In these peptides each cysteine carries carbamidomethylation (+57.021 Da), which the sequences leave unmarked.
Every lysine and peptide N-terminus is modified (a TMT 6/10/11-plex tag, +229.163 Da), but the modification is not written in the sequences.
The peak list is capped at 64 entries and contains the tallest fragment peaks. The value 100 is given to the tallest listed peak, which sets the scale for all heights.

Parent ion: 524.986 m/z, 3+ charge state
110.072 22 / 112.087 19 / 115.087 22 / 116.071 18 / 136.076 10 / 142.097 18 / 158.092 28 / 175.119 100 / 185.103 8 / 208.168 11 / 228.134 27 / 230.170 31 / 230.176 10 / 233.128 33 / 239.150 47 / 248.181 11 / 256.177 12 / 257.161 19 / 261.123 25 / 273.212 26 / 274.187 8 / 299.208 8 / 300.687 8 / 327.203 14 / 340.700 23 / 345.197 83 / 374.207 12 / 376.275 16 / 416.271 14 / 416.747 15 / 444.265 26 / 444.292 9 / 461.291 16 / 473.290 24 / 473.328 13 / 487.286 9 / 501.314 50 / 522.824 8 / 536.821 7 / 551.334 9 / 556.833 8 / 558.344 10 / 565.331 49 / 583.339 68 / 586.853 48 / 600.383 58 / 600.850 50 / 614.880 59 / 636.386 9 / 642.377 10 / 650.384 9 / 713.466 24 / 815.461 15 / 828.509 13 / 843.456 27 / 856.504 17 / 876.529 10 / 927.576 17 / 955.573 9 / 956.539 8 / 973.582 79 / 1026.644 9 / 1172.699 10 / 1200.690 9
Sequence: DVRPYIVGAVVR - 99%
Mods: only the fixed ones; Formula: C69[13C]4H122N19[15N]O18; Monoisotopic mass: 1571.9351 Da; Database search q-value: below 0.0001; Source protein: Leucine-rich repeat-containing protein 47 (LRRC47, Q8N1G4); Residues: 331-342; Neutral mass: 1571.936 Da
Fragment matches: 112.09 immonium R-NH3; 136.08 immonium Y; 158.09 y1-NH3; 175.12 y1; 228.13 int VGA; 230.17 tag ion; 233.13 int PY-CO; 256.18 y2-H2O; 257.16 y2-NH3; 261.12 int PY; 274.19 y2; 300.69 b3^2+; 327.20 int VGAV; 340.70 b4-NH3^2+; 345.20 b1; 374.21 int PYI; 416.27 a2; 444.27 b2; 444.29 y4; 487.29 b6^2+; 501.31 y5; 536.82 b7^2+; 556.83 y10-NH3^2+; 565.33 b8^2+; 583.34 b3-NH3; 600.38 y6; 600.85 b9^2+; 614.88 y11^2+; 650.38 b10^2+; 713.47 y7; 843.46 b5-NH3; 876.53 y8; 956.54 b6-NH3; 1172.70 a9; 1200.69 b9

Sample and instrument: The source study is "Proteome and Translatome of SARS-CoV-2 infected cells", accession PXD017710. The biological source of the sample is Homo sapiens. The sample: run type: fraction series; material: cells; fraction: 6. Protease for the digest: trypsin. Setup: Q Exactive HF, HCD.